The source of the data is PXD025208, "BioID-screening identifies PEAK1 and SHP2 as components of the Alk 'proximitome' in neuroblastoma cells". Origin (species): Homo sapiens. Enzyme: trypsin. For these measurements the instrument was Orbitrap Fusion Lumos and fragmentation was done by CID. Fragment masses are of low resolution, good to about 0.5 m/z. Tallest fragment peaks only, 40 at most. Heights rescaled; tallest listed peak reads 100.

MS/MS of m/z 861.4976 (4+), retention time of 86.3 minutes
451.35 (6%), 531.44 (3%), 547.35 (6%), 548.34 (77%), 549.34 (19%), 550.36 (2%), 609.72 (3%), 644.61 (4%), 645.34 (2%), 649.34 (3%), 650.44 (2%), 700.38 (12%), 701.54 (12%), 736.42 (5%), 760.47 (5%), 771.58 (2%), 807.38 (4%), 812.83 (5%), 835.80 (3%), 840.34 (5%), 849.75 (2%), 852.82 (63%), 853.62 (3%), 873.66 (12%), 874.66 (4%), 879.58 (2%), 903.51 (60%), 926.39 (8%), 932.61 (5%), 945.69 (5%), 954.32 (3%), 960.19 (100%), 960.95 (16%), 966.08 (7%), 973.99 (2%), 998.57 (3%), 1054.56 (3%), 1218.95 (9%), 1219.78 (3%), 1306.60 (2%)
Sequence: [TMTpro]-ILLSQTTGVAIPLHASSLDDVSLASTPK[TMTpro], strong
Modifications: a TMTpro tag on the N-terminus and a TMTpro tag on K28
Elemental formula: C141[13C]14H262N34[15N]4O48
Calculated mass: 3441.9580 Da
Precursor mass error: +1.0 ppm
Bond coverage: 8 of 27
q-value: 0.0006
Protein's organism: Homo sapiens
Stretches of unproven order: I1-L3, S4-S16, S17-V21, S22-L23
Peaks accounted for: y1 at 451.35; y2 at 548.34; y3 at 649.34; y4 at 736.42; y5 at 807.38; b3 at 644.61; b16++ at 954.32; b21++ at 1218.95; y6-NH3 at 903.51; a6 at 932.61; y2 13C at 549.34